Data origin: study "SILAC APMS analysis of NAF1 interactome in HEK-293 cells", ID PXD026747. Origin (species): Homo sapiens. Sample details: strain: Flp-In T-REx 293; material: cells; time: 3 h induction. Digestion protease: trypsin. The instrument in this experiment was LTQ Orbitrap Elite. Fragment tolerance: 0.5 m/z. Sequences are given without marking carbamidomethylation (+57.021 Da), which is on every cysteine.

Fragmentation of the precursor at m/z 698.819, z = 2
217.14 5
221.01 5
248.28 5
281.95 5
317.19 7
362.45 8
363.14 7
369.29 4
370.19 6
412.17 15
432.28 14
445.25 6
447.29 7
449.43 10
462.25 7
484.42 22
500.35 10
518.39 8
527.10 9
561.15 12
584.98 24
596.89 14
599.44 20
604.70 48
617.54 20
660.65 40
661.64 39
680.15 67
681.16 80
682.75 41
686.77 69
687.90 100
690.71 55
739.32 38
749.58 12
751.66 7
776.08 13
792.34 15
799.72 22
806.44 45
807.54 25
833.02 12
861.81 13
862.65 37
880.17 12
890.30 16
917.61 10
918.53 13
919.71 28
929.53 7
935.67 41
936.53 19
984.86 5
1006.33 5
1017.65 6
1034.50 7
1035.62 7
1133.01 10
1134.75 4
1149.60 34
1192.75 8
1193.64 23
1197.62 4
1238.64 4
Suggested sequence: GM(+15.99)GTVEGGDQSNPK(+4.03)
Confidence in the match: almost certain
Modifications: oxidation on M2 and a SILAC label on K14
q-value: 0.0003
Taxon: Homo sapiens
Ions assigned: {"y8": 806.44, "y9": 935.67, "b12": 1149.60, "y8 isotope": 807.54, "y9 isotope": 936.53, "a9": 792.34, "y12++": 596.89, "y4-NH3": 432.28, "y9-NH3": 918.53, "y7": 749.58, "y4": 449.43, "y9-H2O": 917.61, "y3": 362.45, "y12": 1192.75, "b5": 462.25, "b11": 1035.62, "b4": 363.14, "y10": 1034.50, "b5-NH3": 445.25, "y2": 248.28}